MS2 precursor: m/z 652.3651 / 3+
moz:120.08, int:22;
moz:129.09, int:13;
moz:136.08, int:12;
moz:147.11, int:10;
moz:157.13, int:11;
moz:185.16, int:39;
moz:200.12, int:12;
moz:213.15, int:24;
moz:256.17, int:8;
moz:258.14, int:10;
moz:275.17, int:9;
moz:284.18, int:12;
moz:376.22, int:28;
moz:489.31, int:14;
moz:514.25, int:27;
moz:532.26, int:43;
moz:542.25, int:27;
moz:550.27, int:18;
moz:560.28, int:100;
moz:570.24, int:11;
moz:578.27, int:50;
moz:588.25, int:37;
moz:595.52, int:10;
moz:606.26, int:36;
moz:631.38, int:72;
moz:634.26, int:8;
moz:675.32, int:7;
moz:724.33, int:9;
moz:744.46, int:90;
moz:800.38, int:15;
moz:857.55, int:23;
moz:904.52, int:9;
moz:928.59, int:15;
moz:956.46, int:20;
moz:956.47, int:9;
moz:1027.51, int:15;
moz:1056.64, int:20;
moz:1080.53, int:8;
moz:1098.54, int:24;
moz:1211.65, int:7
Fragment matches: {"y2 +QK": 275.17, "y3 +T": 376.22, "y4 +L": 489.31, "y6 +AA": 631.38, "y7 +I": 744.46, "y8 +I": 857.55, "y9 +A": 928.59, "y11 +GA": 1056.64, "b9": 800.38, "b11 +VG": 956.47, "b12 +A": 1027.51, "b13 +A": 1098.54, "b13-18": 1080.53, "AAI internal": 256.17}
Top candidate: LVAAEDGSGVGAAIIAALTQK, 99%
Elemental formula: C85H147N23O29
Monoisotopic mass: 1954.0735 Da
Precursor error: -0.0 ppm
Backbone bonds with an ion: 10 of 20
Observed mass: 1954.073 Da

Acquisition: Digest: trypsin.